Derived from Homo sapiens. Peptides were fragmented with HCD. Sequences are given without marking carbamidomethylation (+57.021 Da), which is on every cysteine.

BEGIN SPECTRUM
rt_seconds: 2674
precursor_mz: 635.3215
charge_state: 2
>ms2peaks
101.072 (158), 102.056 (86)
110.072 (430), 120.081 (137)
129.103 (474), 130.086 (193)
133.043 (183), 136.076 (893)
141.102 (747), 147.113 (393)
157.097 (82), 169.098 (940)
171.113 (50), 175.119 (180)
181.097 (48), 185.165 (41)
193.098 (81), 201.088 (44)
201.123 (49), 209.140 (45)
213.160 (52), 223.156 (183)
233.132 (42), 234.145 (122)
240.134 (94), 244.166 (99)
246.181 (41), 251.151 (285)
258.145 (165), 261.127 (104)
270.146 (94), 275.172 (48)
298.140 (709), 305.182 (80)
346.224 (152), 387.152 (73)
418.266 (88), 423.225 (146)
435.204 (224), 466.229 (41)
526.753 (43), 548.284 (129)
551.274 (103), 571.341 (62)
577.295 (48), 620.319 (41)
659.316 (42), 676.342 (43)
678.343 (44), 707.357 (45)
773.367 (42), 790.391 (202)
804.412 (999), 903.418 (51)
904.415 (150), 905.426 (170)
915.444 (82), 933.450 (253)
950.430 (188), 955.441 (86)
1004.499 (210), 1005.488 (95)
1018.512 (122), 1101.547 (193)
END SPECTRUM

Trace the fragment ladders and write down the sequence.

The precursor m/z of 635.3215 at charge 2+ translates to a neutral mass of 1268.628 Da.

With water plus a proton (19.018) as the starting point, the y ladder from the C-terminus reads:
y1 147.113: +128.095 = K
y2 234.145: +87.032 = S
y3 305.182: +71.037 = A
y4 418.266: +113.084 = L/I
y6 620.319: +202.053 = a gap, perhaps D + S
y7 707.357: +87.038 = S
y8 804.412: +97.055 = P
y9 933.450: +129.038 = E
y10 1004.499: +71.049 = A
y11 1101.547: +97.048 = P
What remains between the final y ion and the whole peptide (MH+)? 168.09 = a gap, perhaps A + P

Series: b; read from: N-terminus; start: a proton (1.007):
b2 169.098: +168.091 = a gap, perhaps A + P
b ion 466.229: +297.131 = an unread stretch

Putting the steps together: <168.091>PAEPS<202.053>LASK. This is not a full sequence. L stands for leucine or isoleucine, which have the same mass.

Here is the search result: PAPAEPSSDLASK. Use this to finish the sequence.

168.091: PA, 168.090 by calculation
202.053: SD, 202.059 by calculation
The peptide's calculated mass is 1268.625 Da.

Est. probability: 99%
Assignments: 102.056 E immonium, 129.103 y1-H2O, 130.086 y1-NH3, 141.102 a2, 147.113 y1, 169.098 b2, 234.145 y2, 240.134 APA internal, 298.140 PAE internal, 305.182 y3, 387.152 PSSD internal, 418.266 y4, 466.229 b5, 551.274 y11++, 620.319 y6, 707.357 y7, 804.412 y8, 915.444 y9-H2O, 933.450 y9, 1004.499 y10, 1101.547 y11
Probable co-eluting peptide: VGYCNQLCQK (2+, m/z 635.29): 157.097 b2, 275.172 y2, 435.204 y3, 548.284 y4, 676.342 y5, 790.391 y6